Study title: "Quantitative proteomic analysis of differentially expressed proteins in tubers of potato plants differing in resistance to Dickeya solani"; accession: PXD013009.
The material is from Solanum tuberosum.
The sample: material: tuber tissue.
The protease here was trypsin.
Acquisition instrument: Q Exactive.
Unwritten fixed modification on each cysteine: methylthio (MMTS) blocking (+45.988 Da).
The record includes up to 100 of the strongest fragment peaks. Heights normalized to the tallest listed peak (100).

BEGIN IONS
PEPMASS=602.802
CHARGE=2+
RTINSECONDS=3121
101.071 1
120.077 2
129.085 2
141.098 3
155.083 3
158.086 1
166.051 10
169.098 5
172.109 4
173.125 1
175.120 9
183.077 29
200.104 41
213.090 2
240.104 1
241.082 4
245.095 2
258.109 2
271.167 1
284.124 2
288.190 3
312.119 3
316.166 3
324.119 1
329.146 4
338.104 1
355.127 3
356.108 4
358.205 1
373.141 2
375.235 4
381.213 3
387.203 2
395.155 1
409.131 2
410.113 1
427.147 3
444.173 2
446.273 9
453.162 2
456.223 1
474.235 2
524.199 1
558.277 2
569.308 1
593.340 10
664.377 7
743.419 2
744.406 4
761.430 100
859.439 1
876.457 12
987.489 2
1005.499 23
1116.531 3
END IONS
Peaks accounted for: 175.120: y1 +R | 375.235: y3 +SI | 446.273: y4 +A | 593.340: y5 +F | 664.377: y6 +A | 761.430: y7 +P | 876.457: y8 +D | 1005.499: y9 +E | 200.104: b2 +AQ | 329.146: b3 +E | 444.173: b4 +D | 358.205: y3-NH3 | 743.419: y7-H2O | 744.406: y7-NH3 | 859.439: y8-NH3 | 987.489: y9-H2O | 1116.531: y10-NH3 | 558.277: y10-H2O++ | 183.077: b2-NH3 | 312.119: b3-NH3 | 427.147: b4-NH3 | 524.199: b5-NH3 | 172.109: a2 | 169.098: internal PA | 258.109: internal QE | 284.124: internal DPA | 316.166: internal PAF | 387.203: internal PAFA | 474.235: internal PAFAS | 101.071: imm Q
Hits:
- AQEDPAFASIR - 99%
Elemental formula: C52H81N15O18 | Measured neutral mass: 1203.589 Da | Residues the ladder does not order: A1-Q2, S9-I10